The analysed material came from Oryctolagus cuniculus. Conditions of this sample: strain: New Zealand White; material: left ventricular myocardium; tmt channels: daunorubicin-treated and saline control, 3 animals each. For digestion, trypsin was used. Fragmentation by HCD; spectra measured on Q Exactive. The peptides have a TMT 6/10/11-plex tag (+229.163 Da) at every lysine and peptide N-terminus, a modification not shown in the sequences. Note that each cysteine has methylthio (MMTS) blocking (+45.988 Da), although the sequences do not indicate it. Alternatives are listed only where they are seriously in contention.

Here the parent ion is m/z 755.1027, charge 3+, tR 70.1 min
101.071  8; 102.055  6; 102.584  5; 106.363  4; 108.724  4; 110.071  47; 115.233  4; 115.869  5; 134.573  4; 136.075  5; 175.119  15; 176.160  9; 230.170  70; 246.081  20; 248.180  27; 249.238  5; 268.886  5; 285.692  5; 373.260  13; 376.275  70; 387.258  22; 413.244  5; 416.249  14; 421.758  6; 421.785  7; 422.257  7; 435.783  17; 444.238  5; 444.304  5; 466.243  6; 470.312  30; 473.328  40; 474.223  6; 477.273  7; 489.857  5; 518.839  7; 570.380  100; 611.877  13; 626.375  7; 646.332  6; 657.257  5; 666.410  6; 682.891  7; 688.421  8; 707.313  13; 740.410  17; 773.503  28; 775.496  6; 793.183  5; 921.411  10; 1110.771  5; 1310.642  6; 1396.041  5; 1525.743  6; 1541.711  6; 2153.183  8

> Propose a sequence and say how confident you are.
WKPPPWNDVDPPK [almost certain, 99%]

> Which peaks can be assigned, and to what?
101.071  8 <unassigned>; 102.055  6 <unassigned>; 102.584  5 <unassigned>; 106.363  4 <unassigned>; 108.724  4 <unassigned>; 110.071  47 <unassigned>; 115.233  4 <unassigned>; 115.869  5 <unassigned>; 134.573  4 <unassigned>; 136.075  5 <unassigned>; 175.119  15 <unassigned>; 176.160  9 <unassigned>; 230.170  70 <tag ion>; 246.081  20 <unassigned>; 248.180  27 <unassigned>; 249.238  5 <unassigned>; 268.886  5 <unassigned>; 285.692  5 <y3(2+)>; 373.260  13 <unassigned>; 376.275  70 <y1>; 387.258  22 <b2(2+)>; 413.244  5 <unassigned>; 416.249  14 <b1>; 421.758  6 <unassigned>; 421.785  7 <unassigned>; 422.257  7 <unassigned>; 435.783  17 <b3(2+)>; 444.238  5 <unassigned>; 444.304  5 <unassigned>; 466.243  6 <unassigned>; 470.312  30 <unassigned>; 473.328  40 <y2>; 474.223  6 <unassigned>; 477.273  7 <unassigned>; 489.857  5 <unassigned>; 518.839  7 <unassigned>; 570.380  100 <y3>; 611.877  13 <unassigned>; 626.375  7 <unassigned>; 646.332  6 <unassigned>; 657.257  5 <unassigned>; 666.410  6 <unassigned>; 682.891  7 <b7(2+)>; 688.421  8 <unassigned>; 707.313  13 <internal PPPWND>; 740.410  17 <b8(2+)>; 773.503  28 <b2>; 775.496  6 <unassigned>; 793.183  5 <unassigned>; 921.411  10 <unassigned>; 1110.771  5 <unassigned>; 1310.642  6 <unassigned>; 1396.041  5 <unassigned>; 1525.743  6 <unassigned>; 1541.711  6 <unassigned>; 2153.183  8 <unassigned>

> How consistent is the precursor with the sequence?
The m/z should be 755.0996 in theory, so the error is +4.1 ppm.

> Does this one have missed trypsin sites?
No missed cleavages.

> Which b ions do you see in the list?
b1, b2, b3, b7 and b8.